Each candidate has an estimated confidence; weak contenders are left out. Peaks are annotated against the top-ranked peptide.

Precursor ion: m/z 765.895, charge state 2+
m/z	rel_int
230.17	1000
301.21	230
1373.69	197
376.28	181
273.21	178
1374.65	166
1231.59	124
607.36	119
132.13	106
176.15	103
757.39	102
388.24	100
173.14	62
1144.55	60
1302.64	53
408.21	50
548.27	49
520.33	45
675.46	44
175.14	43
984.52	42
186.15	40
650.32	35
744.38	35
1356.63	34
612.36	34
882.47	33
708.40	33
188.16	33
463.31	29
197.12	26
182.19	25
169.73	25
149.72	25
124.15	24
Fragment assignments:
y1	376.28
y2	463.31
y3	520.33
y4	607.36
y5	708.40
y7	882.47
b1	301.21
b2	388.24
b3	548.27
a1	273.21
precursor-NH3++	757.39
cleaved tag	230.17
Best match: [TMT6plex]-ASC[Carbamidomethyl]TSSTSGSK[TMT6plex] (confidence 0.99)
PTMs: a TMT 6/10/11-plex tag on the N-terminus, carbamidomethylation on C3 and a TMT 6/10/11-plex tag on K11 | Molecular formula: C55[13C]8H109N15[15N]2O24S | Theoretical neutral mass: 1529.7761 Da | Matched intensity: 60% | Backbone bonds with an ion: 9 of 10 | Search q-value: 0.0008 | From protein: Glycogen [starch] synthase, muscle (GYS1, P13807) | Species: Homo sapiens | Measured neutral mass: 1529.775 Da | Residues whose order the peaks leave open: none

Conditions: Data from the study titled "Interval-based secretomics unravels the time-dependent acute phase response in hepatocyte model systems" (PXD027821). The sample comes from Homo sapiens. Recorded for this sample: material: secretome (cell culture supernatant). Digested with trypsin. Data acquired on Q Exactive.